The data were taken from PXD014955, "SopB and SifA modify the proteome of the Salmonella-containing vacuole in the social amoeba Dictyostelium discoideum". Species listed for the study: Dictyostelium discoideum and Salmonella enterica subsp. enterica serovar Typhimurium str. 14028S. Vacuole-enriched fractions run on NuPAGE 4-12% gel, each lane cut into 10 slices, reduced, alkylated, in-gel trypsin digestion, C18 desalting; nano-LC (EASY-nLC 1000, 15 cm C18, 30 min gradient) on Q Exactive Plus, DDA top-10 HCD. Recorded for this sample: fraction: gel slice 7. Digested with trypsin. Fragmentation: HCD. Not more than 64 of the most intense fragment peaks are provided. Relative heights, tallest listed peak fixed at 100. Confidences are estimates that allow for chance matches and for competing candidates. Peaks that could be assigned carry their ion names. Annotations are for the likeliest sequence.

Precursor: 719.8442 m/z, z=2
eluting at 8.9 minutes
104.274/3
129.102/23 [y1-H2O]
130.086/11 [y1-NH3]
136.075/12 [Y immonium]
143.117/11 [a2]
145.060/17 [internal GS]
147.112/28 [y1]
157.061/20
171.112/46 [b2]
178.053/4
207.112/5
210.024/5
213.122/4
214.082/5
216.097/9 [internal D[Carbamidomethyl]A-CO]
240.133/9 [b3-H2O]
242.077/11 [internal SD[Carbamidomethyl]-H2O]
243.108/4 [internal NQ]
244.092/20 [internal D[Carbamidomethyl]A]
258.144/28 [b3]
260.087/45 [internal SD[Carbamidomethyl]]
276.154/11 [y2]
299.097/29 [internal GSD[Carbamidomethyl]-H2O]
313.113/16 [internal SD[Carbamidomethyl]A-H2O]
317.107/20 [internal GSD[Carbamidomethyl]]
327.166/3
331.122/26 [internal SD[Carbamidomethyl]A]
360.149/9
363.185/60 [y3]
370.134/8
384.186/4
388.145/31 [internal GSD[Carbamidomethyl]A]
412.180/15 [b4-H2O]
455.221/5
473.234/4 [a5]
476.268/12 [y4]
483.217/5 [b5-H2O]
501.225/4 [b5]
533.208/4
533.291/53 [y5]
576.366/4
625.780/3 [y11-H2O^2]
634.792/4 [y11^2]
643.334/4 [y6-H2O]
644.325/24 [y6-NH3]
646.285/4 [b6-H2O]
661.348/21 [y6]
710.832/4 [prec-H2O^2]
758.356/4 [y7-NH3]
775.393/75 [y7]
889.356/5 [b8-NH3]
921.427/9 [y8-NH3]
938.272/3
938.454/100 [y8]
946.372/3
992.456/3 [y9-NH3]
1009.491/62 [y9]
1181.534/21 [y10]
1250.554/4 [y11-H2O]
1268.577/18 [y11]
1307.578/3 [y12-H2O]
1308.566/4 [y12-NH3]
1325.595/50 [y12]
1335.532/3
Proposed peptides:
1) IGSD[Carbamidomethyl]AYNQGLSEK, probable
Chemical formula: C60H95N17O24
Error: +0.2 ppm
Matched intensity: 91%
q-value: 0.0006